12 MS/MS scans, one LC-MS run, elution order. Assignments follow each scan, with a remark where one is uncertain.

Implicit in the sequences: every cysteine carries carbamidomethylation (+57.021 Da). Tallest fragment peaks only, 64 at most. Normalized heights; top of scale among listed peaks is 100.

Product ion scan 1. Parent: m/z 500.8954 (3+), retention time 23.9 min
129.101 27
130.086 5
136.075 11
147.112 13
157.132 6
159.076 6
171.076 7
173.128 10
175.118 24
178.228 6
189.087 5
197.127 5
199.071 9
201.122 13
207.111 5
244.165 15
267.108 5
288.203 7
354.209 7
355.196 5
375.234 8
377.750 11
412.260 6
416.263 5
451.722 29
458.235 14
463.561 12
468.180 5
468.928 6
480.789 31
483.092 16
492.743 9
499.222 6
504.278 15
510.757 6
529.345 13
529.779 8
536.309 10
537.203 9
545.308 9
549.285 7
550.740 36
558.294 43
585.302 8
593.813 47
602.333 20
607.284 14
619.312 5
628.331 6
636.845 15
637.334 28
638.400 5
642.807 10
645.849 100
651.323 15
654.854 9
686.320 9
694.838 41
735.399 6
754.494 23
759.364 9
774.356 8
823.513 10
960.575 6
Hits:
* ESALSRAS(+79.97)DESLR | 95%
Precursor mass error: +1.8 ppm
Source protein: Sodium-dependent phosphate transporter 2 (Slc20a2, Q80UP8)
Stretches of unproven order: S5-S8
Peak assignments:
175.118	y1
189.087	a2
199.071	b2-H2O
288.203	y2
375.234	y3
458.235	y8-H3PO4(2+)
504.278	y4
550.740	y9(2+)
558.294	y10-H3PO4(2+)
593.813	y11-H3PO4(2+)
607.284	y10(2+)
619.312	y5
637.334	y12-H3PO4(2+)
642.807	y11(2+)
686.320	y12(2+)
759.364	y7-H3PO4

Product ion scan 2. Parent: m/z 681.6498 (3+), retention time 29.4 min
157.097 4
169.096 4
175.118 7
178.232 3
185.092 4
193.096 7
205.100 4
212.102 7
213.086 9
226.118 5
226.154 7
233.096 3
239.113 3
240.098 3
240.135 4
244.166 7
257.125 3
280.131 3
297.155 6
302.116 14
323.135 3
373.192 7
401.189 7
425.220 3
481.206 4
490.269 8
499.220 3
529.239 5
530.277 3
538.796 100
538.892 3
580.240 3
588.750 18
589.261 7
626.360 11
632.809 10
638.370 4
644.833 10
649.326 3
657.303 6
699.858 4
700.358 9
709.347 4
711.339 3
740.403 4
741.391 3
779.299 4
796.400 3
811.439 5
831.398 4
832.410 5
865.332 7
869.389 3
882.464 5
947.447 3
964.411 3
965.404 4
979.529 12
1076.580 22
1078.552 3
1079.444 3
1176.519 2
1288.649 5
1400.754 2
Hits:
* TMS(+79.97)VQQPDPPAANPKPER | 90%
* T(+79.97)MSVQQPDPPAANPKPER | 5%
The peaks do not settle the modification site.
Precursor mass error: -0.8 ppm
Source protein: Membrane-associated phosphatidylinositol transfer protein 3 (Pitpnm3, Q3UHE1)
Stretches of unproven order: T1-M2, S3-Q6, P7-D8, P10-A11, P14-E17
Peak assignments under the best match:
169.096	internal-PA
175.118	y1
185.092	internal-PD-CO
205.100	a2
212.102	internal-NP
213.086	internal-PD
226.118	internal-QP
226.154	internal-PK
233.096	b2
240.135	internal-PAA
257.125	internal-QQ
302.116	b3-H3PO4
490.269	y9(2+)
529.239	b5-H3PO4
530.277	y10-NH3(2+)
538.796	y10(2+)
626.360	y5
644.833	y12(2+)
657.303	b6-H3PO4
699.858	y13-H2O(2+)
740.403	y6
811.439	y7
979.529	y9
1076.580	y10
1288.649	y12

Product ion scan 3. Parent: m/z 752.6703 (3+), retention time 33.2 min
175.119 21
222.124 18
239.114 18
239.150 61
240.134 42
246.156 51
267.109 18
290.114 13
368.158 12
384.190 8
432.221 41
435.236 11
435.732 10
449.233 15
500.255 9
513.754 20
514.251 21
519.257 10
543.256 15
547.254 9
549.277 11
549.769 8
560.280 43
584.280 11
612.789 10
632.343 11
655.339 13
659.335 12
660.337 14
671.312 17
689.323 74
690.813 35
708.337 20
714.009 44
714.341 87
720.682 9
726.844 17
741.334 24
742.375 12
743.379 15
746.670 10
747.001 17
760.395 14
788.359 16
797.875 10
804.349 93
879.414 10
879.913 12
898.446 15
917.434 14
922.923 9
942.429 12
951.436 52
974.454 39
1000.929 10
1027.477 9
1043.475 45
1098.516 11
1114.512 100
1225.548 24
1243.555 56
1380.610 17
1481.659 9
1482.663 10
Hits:
* QKGSYLTHEAS(+79.97)GLDEQGEAR | 99%
Precursor mass error: +1.6 ppm
Source protein: Cell adhesion molecule 4 (Cadm4, Q8R464)
Stretches of unproven order: Q1-S11, G17-E18
Peak assignments:
175.119	y1
239.114	internal-TH
239.150	b2-H2O
240.134	b2-NH3
246.156	y2
267.109	internal-HE
368.158	internal-THE
384.190	b4-NH3
432.221	y4
449.233	b8-H2O(2+)
513.754	b9-H2O(2+)
514.251	b9-NH3(2+)
543.256	y5-NH3
547.254	b5-NH3
549.277	b10-H2O(2+)
549.769	b10-NH3(2+)
560.280	y5
660.337	b6-NH3
671.312	y6-H2O
689.323	y6
690.813	y13-H3PO4(2+)
741.334	y14-H3PO4(2+)
746.670	prec-H2O(3+)
747.001	prec-NH3(3+)
760.395	b7-H2O
797.875	y15-H3PO4(2+)
804.349	y7
879.414	y16-H3PO4(2+)
879.913	y16-H3PO4(2+) M+1
898.446	b8-NH3
917.434	y8
922.923	y17-H3PO4(2+)
951.436	y18-H3PO4(2+)
974.454	y9
1027.477	b9-NH3
1043.475	y10-H3PO4
1098.516	b10-NH3
1114.512	y11-H3PO4
1243.555	y12-H3PO4
1380.610	y13-H3PO4
1481.659	y14-H3PO4
1482.663	y14-H3PO4 M+1

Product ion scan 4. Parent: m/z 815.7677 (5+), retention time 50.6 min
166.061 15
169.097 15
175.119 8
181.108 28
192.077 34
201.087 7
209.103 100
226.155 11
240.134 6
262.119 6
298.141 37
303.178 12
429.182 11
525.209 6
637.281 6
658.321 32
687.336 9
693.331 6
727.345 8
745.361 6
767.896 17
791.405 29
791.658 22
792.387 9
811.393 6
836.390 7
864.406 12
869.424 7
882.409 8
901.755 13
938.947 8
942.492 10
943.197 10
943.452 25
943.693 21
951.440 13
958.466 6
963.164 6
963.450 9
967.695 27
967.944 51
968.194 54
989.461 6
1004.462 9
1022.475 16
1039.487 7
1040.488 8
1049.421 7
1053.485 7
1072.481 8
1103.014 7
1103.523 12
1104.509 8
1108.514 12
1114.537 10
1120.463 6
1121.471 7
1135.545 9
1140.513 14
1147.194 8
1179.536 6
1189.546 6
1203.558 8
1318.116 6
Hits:
* AHPAEMPKEDSTTFANREDSVVAETQLAS(+79.97)HSPEEQR | 50%
* AHPAEMPKEDSTTFANREDSVVAETQLASHS(+79.97)PEEQR | 40%
The peaks do not settle the modification site.
Source protein: LIM domain only 7 (Lmo7, A0AAQ4VMW3)
Peak assignments under the best match:
175.119	y1
181.108	a2
209.103	b2
298.141	internal-PAE
303.178	y2
429.182	internal-PAEM
525.209	y8(2+)
637.281	b6
658.321	y5
727.345	y6-H2O
745.361	y6
864.406	b16(2+)
882.409	y7
951.440	y8-H3PO4
1022.475	y9-H3PO4
1049.421	y8
1120.463	y9
1121.471	y9 M+1
1135.545	y10-H3PO4

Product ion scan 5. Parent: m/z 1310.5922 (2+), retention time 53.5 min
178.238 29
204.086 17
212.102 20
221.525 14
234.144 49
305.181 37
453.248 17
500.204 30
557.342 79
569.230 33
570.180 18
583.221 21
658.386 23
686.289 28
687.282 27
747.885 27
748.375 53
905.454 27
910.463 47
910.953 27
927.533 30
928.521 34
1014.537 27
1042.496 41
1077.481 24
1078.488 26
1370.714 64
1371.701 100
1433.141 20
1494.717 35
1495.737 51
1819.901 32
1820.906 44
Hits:
* S(+79.97)SSLDMTPYSTPQMSPATTPANKK | 40%
* SS(+79.97)SLDMTPYSTPQMSPATTPANKK | 10%
* SSS(+79.97)LDMTPYSTPQMSPATTPANKK | 5%
The peaks do not settle the modification site.
Peak assignments under the best match:
557.342	y5
570.180	b5
658.386	y6
927.533	y9
1370.714	y13

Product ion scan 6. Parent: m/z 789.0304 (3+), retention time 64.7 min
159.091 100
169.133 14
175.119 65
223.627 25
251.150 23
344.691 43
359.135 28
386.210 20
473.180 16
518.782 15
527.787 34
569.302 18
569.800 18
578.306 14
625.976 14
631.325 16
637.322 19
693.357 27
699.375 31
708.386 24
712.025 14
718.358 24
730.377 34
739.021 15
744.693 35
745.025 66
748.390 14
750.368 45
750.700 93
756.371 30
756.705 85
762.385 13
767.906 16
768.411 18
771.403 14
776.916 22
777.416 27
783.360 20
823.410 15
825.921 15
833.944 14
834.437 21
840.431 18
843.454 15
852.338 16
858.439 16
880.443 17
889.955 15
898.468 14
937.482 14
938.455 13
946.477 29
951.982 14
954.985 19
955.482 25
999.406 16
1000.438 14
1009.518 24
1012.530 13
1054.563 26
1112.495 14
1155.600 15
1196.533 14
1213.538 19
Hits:
* DGWNQNHFITPVST(+79.97)LERDR | 75%
* DGWNQNHFITPVS(+79.97)TLERDR | 20%
The peaks do not settle the modification site.
Source protein: Plakophilin-4 (Pkp4, Q68FH0)
Peak assignments under the best match:
159.091	imm(W)
175.119	y1
223.627	y3(2+)
344.691	y5(2+)
359.135	b3
386.210	y6-H3PO4(2+)
473.180	b4
527.787	y9-H3PO4(2+)
578.306	y10-H3PO4(2+)
708.386	y12-H3PO4(2+)
756.371	prec-H3PO4(3+)
771.403	y6-H3PO4
776.916	y13-H3PO4(2+)
777.416	y13-H3PO4(2+) M+1
783.360	prec-NH3(3+)
833.944	y14-H3PO4(2+)
852.338	b7
858.439	y7-H3PO4
954.985	y16-H3PO4(2+)
955.482	y16-H3PO4(2+) M+1
999.406	b8
1054.563	y9-H3PO4
1112.495	b9
1213.538	b10

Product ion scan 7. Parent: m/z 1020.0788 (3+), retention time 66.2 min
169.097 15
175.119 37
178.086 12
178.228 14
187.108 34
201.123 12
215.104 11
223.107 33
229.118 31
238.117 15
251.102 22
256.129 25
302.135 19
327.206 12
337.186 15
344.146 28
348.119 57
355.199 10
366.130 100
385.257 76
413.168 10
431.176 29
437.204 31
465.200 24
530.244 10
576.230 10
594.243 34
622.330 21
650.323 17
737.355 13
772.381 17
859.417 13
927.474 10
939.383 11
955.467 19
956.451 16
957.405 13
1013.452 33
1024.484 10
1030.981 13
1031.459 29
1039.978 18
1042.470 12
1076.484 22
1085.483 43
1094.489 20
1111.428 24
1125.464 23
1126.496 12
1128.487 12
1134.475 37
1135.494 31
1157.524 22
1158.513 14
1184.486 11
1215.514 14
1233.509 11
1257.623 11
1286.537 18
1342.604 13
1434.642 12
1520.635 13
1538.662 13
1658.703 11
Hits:
* YSDVEVPAS(+79.97)VTGHSFASDGDSGTCS(+79.97)PLR | 35%
* YSDVEVPASVT(+79.97)GHSFASDGDSGTCS(+79.97)PLR | 25%
* YSDVEVPASVTGHS(+79.97)FASDGDSGTCS(+79.97)PLR | 10%
* YSDVEVPAS(+79.97)VTGHSFASDGDSGT(+79.97)CSPLR | 5%
The peaks do not settle the modification site.
Peak assignments under the best match:
175.119	y1
223.107	a2
251.102	b2
302.135	internal-SDV
344.146	internal-DVE
348.119	b3-H2O
366.130	b3
385.257	y3
431.176	internal-SDVE
437.204	a4
465.200	b4
576.230	b5-H2O
594.243	b5
772.381	y7-H3PO4
859.417	y8-H3PO4
939.383	y8-H2O
1031.459	y10-H3PO4
1111.428	y10-H2O
1134.475	y22-H3PO4(2+)
1233.509	y12-H3PO4
1538.662	y15-H3PO4

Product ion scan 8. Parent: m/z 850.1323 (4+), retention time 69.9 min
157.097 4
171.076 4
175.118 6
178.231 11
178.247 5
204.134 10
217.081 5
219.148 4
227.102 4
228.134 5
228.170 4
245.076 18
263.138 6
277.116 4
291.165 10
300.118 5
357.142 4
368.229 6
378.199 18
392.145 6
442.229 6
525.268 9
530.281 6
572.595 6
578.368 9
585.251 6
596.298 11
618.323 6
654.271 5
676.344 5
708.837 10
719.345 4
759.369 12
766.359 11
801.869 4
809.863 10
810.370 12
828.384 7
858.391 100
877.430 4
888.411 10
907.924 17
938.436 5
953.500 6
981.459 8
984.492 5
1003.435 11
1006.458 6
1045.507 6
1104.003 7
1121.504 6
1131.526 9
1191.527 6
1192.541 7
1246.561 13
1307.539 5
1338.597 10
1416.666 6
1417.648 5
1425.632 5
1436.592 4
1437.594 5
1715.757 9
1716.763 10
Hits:
* VKAS(+79.97)PITNDGEDEFVPSDGLDKDEYAFSSGK | 99%
Precursor mass error: +2.3 ppm
Source protein: DNA topoisomerase 2-beta (Top2b, Q64511)
Stretches of unproven order: V1-K2, A3-I6, T7-D9, G10-E11, G19-L20, G30-K31
Peak assignments:
204.134	y2
217.081	internal-ED-CO
228.170	b2
245.076	internal-ED
263.138	y5(2+)
277.116	internal-EF
291.165	y3
300.118	internal-PSD
357.142	internal-PSDG
368.229	b4-H3PO4
378.199	y4
392.145	internal-DEF
525.268	y5
572.595	y16(3+)
578.368	b6-H3PO4
585.251	internal-PSDGLD
596.298	y6
654.271	b12(2+)
676.344	b6
708.837	y13(2+)
759.369	y7
766.359	y14(2+)
809.863	y15(2+)
810.370	y15(2+) M+1
858.391	y16(2+)
888.411	y8
907.924	y17(2+)
981.459	y18(2+)
1003.435	y9
1006.458	b9
1131.526	y10
1192.541	b11
1246.561	y11
1307.539	b12
1338.597	b13-H3PO4
1416.666	y13
1436.592	b13
1437.594	b13 M+1
1715.757	y16
1716.763	y16 M+1

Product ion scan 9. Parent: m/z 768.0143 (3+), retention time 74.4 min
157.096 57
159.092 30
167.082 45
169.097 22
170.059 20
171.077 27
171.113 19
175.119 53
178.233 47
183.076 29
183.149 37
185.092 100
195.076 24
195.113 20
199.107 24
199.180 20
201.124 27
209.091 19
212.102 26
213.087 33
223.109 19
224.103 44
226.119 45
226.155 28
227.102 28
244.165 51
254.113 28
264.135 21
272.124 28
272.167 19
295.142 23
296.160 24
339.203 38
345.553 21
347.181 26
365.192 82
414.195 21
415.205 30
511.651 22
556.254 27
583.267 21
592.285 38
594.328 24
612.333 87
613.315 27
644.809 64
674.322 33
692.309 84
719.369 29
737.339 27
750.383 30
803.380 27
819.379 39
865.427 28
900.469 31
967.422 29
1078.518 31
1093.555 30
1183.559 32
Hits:
* SPSPTFSWLPNKTS(+79.97)PPSS(+79.97)PK | 30%
* SPSPTFSWLPNKT(+79.97)S(+79.97)PPSSPK | 15%
* SPSPT(+79.97)FSWLPNKTS(+79.97)PPSSPK | 5%
* SPSPTFS(+79.97)WLPNKTS(+79.97)PPSSPK | 5%
The peaks do not settle the modification site.
Peak assignments under the best match:
157.096	a2
159.092	imm(W)
167.082	b2-H2O
185.092	b2
226.155	y2-H2O
244.165	y2
254.113	b3-H2O
272.124	b3
594.328	y6-H3PO4
967.422	y16(2+)

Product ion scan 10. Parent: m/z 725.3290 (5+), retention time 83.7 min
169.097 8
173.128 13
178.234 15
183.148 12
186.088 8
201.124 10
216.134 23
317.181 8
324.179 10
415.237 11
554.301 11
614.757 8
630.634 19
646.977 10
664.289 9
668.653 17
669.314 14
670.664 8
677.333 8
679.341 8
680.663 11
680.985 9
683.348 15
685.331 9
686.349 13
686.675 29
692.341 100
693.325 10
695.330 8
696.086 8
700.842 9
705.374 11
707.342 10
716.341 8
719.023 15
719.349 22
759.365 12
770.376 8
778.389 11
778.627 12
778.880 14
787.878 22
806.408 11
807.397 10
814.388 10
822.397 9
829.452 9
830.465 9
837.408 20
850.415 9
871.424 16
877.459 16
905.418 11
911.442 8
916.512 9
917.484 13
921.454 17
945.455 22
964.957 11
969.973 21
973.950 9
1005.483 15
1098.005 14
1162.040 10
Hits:
* SKTPPSNLS(+79.97)PIEDAS(+79.97)PTEELRQAAEMEELHR | 50%
* SKTPPS(+79.97)NLSPIEDAS(+79.97)PTEELRQAAEMEELHR | 30%
* SKTPPS(+79.97)NLS(+79.97)PIEDASPTEELRQAAEMEELHR | 10%
The peaks do not settle the modification site.
Source protein: Protein bassoon (Bsn, O88737)
Peak assignments under the best match:
216.134	b2
317.181	b3
554.301	y4
646.977	y16(3+)
683.348	y5
685.331	y11(2+)
695.330	b7-NH3
806.408	y13(2+)
814.388	y6
921.454	y15(2+)
969.973	y16(2+)
1162.040	y20-H3PO4(2+)

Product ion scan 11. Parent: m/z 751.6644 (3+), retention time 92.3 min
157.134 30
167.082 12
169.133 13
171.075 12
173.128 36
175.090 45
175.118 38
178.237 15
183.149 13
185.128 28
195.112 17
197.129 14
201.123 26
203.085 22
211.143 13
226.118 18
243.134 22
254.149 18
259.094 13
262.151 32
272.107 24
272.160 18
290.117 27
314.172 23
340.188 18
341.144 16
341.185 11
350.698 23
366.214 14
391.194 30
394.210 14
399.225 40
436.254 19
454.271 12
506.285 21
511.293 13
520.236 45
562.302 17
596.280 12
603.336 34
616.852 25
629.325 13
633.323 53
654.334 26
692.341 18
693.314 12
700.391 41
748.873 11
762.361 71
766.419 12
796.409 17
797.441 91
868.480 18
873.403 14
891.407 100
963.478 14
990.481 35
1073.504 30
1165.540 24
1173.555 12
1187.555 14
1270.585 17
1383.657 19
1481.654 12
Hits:
* AMSIAS(+79.97)ILTNT(+79.97)VEELEESR | 60%
* AMSIASILT(+79.97)NT(+79.97)VEELEESR | 25%
* AMSIAS(+79.97)ILT(+79.97)NTVEELEESR | 5%
The peaks do not settle the modification site.
Source protein: Sodium channel protein type 1 subunit alpha (Scn1a, A2APX8)
Peak assignments under the best match:
175.090	a2
175.118	y1
203.085	b2
254.149	internal-SIA-H2O
262.151	y2
272.107	b3-H2O
272.160	internal-SIA
290.117	b3
391.194	y3
520.236	y4
633.323	y5
762.361	y6
873.403	y7-H2O
891.407	y7
990.481	y8
1073.504	y9-H3PO4
1165.540	b11-H3PO4
1187.555	y10-H3PO4
1481.654	y12-H2O

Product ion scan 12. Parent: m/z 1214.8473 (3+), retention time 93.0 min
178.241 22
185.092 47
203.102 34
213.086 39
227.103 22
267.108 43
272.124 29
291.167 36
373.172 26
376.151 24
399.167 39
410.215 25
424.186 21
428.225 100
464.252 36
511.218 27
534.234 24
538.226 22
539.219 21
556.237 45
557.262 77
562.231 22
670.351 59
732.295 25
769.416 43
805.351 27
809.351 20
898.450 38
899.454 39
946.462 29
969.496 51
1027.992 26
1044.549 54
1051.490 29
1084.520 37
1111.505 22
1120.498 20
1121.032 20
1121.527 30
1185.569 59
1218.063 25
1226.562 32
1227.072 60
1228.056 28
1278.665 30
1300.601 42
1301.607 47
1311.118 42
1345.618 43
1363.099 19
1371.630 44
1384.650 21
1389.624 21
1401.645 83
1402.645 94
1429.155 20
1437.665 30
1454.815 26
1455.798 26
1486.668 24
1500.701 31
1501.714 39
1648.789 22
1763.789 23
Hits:
* TTSTSNPS(+79.97)S(+79.97)PAPDWYKDFVTDTDAEVLEHSGK | 40%
* TTS(+79.97)TSNPSS(+79.97)PAPDWYKDFVTDTDAEVLEHSGK | 15%
* TTSTS(+79.97)NPSS(+79.97)PAPDWYKDFVTDTDAEVLEHSGK | 10%
* TTS(+79.97)TSNPS(+79.97)SPAPDWYKDFVTDTDAEVLEHSGK | 5%
The peaks do not settle the modification site.
Peak assignments under the best match:
185.092	b2-H2O
203.102	b2
213.086	internal-PD
267.108	internal-EH
272.124	b3-H2O
291.167	y3
373.172	b4-H2O
399.167	internal-PDW
410.215	y4-H2O
428.225	y4
557.262	y5
562.231	internal-PDWY
670.351	y6
769.416	y7
805.351	internal-PDWYKD
898.450	y8
899.454	y8 M+1
969.496	y9
1084.520	y10
1111.505	y19-H2O(2+)
1185.569	y11
1218.063	y21-NH3(2+)
1226.562	y21(2+)
1227.072	y21(2+) M+1
1300.601	y12
1301.607	y23-H2O(2+)
1401.645	y13
1402.645	y13 M+1
1500.701	y14
1501.714	y14 M+1

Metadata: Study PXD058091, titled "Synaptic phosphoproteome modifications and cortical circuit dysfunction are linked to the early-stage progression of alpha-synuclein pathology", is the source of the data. The origin of the sample is Mus musculus. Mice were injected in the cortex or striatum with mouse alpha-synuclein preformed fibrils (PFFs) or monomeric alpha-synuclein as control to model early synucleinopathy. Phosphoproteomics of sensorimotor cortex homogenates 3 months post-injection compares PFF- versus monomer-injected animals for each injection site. Recorded for this sample: strain: C57; material: sensorimotor cortex homogenate; treatment: alpha-synuclein preformed fibrils; time: 3 months post-injection; extract: phosphopeptide enrichment (PolyMAC). Proteins were proteolysed with trypsin. For these measurements the instrument was Orbitrap Fusion Lumos and fragmentation was done by HCD.